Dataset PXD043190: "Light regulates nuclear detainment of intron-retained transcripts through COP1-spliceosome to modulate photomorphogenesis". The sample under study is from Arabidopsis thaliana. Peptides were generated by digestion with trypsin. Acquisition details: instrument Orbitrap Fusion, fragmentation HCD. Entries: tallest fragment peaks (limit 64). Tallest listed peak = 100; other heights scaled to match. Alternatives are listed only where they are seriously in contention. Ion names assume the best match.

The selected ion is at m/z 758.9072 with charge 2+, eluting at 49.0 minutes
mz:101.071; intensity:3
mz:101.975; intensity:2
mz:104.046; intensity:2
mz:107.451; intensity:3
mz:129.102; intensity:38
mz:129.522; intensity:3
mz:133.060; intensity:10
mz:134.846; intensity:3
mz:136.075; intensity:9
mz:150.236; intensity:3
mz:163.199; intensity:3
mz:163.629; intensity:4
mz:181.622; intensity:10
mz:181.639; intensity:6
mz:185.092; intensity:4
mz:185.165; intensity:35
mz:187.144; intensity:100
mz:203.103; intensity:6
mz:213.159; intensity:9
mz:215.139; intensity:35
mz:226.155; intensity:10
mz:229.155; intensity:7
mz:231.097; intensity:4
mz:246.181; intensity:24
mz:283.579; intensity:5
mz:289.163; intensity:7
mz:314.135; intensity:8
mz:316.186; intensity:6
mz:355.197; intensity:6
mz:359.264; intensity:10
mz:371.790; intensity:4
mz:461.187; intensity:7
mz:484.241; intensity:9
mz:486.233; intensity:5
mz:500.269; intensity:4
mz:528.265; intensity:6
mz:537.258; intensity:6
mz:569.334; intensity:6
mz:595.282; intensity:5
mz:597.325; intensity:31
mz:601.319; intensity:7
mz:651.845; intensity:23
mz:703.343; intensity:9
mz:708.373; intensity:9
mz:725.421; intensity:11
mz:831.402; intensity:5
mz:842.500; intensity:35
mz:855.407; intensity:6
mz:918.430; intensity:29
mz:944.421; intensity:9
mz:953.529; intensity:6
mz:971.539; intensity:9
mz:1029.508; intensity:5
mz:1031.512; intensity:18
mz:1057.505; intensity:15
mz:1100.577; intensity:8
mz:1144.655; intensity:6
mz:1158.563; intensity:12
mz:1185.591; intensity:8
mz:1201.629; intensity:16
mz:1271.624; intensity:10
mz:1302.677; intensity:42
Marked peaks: 187.14 a2, 1302.68 y11, 215.14 b2, 842.50 y7, 597.33 int PKEEI, 246.18 y2, 651.85 y11^2+, 1201.63 y10, 1158.56 b10, 725.42 int PKEEIK, 359.26 y3, 226.16 int PK, 1271.62 b11, 484.24 int EEPK, 971.54 y8, 1100.58 y9, 601.32 y10^2+, 229.16 y2-NH3, 461.19 int TTEE, 316.19 b3, 953.53 y8-H2O, 528.27 b5-H2O, 203.10 int TT, 355.20 int EPK, 1029.51 b9, 500.27 int KEEI, 231.10 int TE, 185.09 int TT-H2O
Best candidate: TITTEEPKEEIKV
Probability: 99%
Monoisotopic mass: 1515.8032 Da
Error: -2.2 ppm
Matched intensity: 60%
Residues the ladder does not order: T1-I2, P7-E9, K12-V13